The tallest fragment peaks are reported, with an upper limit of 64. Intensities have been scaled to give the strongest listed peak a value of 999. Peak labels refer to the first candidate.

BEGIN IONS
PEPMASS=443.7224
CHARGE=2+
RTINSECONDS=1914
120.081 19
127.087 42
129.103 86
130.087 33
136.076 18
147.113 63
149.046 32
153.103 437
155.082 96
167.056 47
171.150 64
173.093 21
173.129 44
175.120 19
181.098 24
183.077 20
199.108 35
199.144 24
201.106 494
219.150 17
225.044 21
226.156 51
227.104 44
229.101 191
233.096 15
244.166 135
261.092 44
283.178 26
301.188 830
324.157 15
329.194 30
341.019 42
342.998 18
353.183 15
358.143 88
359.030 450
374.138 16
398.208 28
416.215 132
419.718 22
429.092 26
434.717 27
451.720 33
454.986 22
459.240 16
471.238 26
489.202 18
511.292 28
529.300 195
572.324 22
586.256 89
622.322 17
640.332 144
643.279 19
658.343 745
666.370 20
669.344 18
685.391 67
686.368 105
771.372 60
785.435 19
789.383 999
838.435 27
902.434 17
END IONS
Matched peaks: {"y1+": 147.113, "y2+": 244.166, "y3+": 301.188, "y4+": 416.215, "y5+": 529.300, "y6+": 658.343, "y7+": 789.383, "b2+": 229.101, "b3+": 358.143, "b5+": 586.256, "b6+": 643.279, "y1-H2O+": 129.103, "y1-NH3+": 130.087, "y2-H2O+": 226.156, "y3-H2O+": 283.178, "y4-H2O+": 398.208, "y5-H2O+": 511.292, "y6-H2O+": 640.332, "y7-H2O+": 771.372, "a2+": 201.106, "prec-H2O++": 434.717, "internal GP-CO": 127.087, "internal GP": 155.082, "internal ME-CO": 233.096, "internal ME": 261.092, "internal MELD": 489.202}
Leading candidate: PMELDGPK - very high
Modifications: none
Molecular formula: C38H63N9O13S
Theoretical neutral mass: 885.4266 Da
Explained intensity: 71%
Source protein: Signal transducer and activator of transcription 1-alpha/beta (STAT1, P42224)
Location: 690-697
Order not shown by the fragments: none

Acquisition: Sample from Homo sapiens. Dissociation method: HCD.